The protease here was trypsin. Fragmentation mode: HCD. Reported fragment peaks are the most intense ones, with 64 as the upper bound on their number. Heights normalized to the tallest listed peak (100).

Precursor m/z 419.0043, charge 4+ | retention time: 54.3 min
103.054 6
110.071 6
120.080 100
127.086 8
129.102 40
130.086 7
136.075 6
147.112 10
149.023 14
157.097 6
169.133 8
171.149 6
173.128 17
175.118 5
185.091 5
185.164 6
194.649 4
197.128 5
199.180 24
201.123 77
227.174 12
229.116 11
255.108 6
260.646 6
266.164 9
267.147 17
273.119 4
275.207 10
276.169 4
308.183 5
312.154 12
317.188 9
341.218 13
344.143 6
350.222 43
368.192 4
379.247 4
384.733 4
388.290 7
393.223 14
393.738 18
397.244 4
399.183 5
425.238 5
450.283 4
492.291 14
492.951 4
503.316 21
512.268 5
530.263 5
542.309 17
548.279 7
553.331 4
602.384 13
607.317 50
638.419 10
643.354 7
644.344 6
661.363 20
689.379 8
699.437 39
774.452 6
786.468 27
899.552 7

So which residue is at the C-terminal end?
K, lysine.

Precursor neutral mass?
1671.988 Da, found by subtracting 1.00728 from the m/z and multiplying the difference by 4.

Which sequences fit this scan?
FKNGTLILSPVDIKK
Match probability: 0.99
Other contenders: -

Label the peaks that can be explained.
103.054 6 n/a
110.071 6 n/a
120.080 100 imm(F)
127.086 8 n/a
129.102 40 y1-H2O
130.086 7 y1-NH3
136.075 6 n/a
147.112 10 y1
149.023 14 n/a
157.097 6 internal-SP-CO
169.133 8 internal-PV-CO
171.149 6 n/a
173.128 17 internal-LS-CO
175.118 5 n/a
185.091 5 internal-SP
185.164 6 n/a
194.649 4 y3++
197.128 5 internal-PV
199.180 24 internal-LI-CO
201.123 77 internal-LS
227.174 12 internal-LI
229.116 11 internal-DI
255.108 6 internal-NGT-H2O
260.646 6 n/a
266.164 9 n/a
267.147 17 n/a
273.119 4 internal-NGT
275.207 10 y2
276.169 4 b2
308.183 5 n/a
312.154 12 internal-PVD
317.188 9 n/a
341.218 13 y6-H2O++
344.143 6 n/a
350.222 43 y6++
368.192 4 n/a
379.247 4 n/a
384.733 4 y7-H2O++
388.290 7 y3
393.223 14 n/a
393.738 18 y7++
397.244 4 internal-LSPV
399.183 5 internal-SPVD
425.238 5 internal-PVDI
450.283 4 y8++
492.291 14 n/a
492.951 4 n/a
503.316 21 y4
512.268 5 n/a
530.263 5 n/a
542.309 17 n/a
548.279 7 b5
553.331 4 internal-PVDIK
602.384 13 y5
607.317 50 n/a
638.419 10 n/a
643.354 7 b12++
644.344 6 b6-NH3
661.363 20 b6
689.379 8 n/a
699.437 39 y6
774.452 6 b7
786.468 27 y7
899.552 7 y8